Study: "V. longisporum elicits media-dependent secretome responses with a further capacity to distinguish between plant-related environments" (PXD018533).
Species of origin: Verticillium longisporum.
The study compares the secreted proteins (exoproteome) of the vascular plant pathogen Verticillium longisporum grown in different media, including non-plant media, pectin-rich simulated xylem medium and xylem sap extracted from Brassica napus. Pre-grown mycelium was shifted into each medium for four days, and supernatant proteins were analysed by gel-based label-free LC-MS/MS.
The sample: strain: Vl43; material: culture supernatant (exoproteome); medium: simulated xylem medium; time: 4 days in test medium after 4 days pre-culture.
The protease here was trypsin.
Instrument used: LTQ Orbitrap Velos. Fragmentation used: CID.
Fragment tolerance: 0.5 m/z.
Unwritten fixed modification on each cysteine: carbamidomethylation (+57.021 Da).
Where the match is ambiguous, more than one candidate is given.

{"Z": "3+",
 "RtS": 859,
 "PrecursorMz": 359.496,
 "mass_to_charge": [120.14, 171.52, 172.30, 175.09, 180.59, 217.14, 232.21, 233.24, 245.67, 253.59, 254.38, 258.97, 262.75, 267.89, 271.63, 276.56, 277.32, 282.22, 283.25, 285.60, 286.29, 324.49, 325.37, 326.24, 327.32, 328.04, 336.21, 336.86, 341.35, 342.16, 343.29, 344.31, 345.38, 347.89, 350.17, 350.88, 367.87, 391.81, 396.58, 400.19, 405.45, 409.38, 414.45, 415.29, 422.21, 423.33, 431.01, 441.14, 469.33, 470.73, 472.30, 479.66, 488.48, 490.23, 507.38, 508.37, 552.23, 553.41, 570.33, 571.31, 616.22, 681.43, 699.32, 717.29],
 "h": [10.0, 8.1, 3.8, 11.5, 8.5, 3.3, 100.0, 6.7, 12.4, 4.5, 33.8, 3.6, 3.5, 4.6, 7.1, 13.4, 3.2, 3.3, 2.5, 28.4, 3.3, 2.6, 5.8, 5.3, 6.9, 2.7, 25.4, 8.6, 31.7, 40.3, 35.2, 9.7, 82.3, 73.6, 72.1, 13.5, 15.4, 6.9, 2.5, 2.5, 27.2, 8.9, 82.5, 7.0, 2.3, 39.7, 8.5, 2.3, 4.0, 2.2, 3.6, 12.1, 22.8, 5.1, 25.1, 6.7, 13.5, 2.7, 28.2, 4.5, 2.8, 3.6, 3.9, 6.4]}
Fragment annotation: 175.09: y1 +R; 232.21: y2 +G; 180.59: y3++ +Q; 507.38: y4 +F; 254.38: y4++; 431.01: y7++ +HSE; 488.48: y8++ +D; 217.14: b2 +TD; 441.14: b4 +HS; 570.33: b5 +E; 285.60: b5++; 717.29: b6 +F; 423.33: b7++ +Q; 342.16: y3-H2O; 336.21: b3-H2O; 552.23: b5-H2O; 350.17: b6-H2O++; 414.45: b7-H2O++; 120.14: imm. F; 508.37: y4 iso1; 553.41: b5-H2O iso1; 571.31: b5 iso1
Candidate: TDHSEFQGR (confidence 0.99)
Modifications: none; Chemical formula: C44H65N15O17; Calculated monoisotopic mass: 1075.4683 Da; Bond coverage: 7 of 8; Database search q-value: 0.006; Observed mass: 1075.466 Da